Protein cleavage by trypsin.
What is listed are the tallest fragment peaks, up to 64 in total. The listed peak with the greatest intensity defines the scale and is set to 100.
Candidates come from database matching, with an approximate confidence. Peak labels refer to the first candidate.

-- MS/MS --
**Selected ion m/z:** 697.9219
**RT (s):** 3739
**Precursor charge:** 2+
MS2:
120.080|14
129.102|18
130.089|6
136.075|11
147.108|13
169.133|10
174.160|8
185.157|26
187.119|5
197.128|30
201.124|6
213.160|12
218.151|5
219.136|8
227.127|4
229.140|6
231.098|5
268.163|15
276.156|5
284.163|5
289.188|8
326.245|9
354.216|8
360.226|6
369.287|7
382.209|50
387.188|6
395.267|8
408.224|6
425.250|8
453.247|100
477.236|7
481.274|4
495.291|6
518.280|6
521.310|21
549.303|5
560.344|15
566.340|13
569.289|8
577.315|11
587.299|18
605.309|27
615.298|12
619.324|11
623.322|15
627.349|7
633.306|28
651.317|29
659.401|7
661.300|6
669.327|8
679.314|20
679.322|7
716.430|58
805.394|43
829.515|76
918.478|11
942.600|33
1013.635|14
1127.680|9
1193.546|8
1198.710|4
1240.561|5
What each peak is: y2 at 218.151, y3 at 289.188, y4 at 360.226, y6 at 560.344, y7 at 659.401, y8 at 716.430, y9 at 829.515, y10 at 942.600, y11 at 1013.635, y12 at 1127.680, y13 at 1198.710, b2 at 197.128, b3 at 268.163, b4 at 382.209, b5 at 453.247, y1-H2O at 129.102, y1-NH3 at 130.089, y2-NH3 at 201.124, b6-NH3 at 549.303, a2 at 169.133, a4 at 354.216, a5 at 425.250
Call: [Delta:H(2)C(2)]-LGANAILGVSLAAAK
ID confidence: 90%
PTMs: an acetaldehyde adduct on the N-terminus | Error: -0.0 ppm | Intensity explained: 50% | Precursor neutral mass: 1393.829 Da